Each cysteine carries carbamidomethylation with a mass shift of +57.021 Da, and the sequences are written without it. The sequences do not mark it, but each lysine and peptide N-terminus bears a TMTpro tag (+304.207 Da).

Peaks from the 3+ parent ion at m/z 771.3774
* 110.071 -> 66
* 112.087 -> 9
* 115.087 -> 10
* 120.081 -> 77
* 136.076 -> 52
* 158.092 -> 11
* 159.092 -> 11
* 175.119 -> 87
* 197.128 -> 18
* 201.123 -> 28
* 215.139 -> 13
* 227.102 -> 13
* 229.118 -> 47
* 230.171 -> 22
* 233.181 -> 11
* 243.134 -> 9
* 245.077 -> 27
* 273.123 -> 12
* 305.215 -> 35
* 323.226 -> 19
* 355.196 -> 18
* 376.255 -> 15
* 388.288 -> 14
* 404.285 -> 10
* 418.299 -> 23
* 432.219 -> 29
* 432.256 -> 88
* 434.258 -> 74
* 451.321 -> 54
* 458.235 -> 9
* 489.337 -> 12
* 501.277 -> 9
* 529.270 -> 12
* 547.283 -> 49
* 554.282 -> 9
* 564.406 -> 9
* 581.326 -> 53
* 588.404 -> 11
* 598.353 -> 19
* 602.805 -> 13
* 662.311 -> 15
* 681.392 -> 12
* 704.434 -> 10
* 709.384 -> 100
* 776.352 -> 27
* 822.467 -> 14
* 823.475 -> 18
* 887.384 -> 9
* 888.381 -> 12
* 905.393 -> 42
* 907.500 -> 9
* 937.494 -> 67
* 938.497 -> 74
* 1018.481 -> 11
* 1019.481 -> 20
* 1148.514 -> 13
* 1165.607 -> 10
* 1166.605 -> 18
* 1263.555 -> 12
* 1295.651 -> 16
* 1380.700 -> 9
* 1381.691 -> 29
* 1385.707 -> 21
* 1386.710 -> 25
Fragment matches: imm(R-17) (112.087), imm(F) (120.081), y1-17 (158.092), y1 (175.119), internal TV (201.123), internal EI-28 (215.139), internal LD (229.118), internal EI (243.134), internal DE (245.077), tag ion (305.215), y4 (432.256), b1 (434.258), y5-18 (529.270), y5 (547.283), b2 (581.326), y6 (662.311), a3 (681.392), b3 (709.384), y7 (776.352), b4 (822.467), y8-18 (887.384), y8 (905.393), b5 (937.494), b5 13C (938.497), y9 (1018.481), b7 (1165.607)
Likeliest peptide: EFQLDLDEIENDN[Deamidated]GTVR [near certain]
Molecular formula: C92[13C]7H155N23[15N]2O38; Error: -1.6 ppm; Bond coverage: 13 of 16; Order not fixed by the main ion series: L6-D7, G14-V16

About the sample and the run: The sample analysed here came from Homo sapiens. Sample details: material: cells. The enzyme used for digestion was trypsin. Ion dissociation was performed by HCD.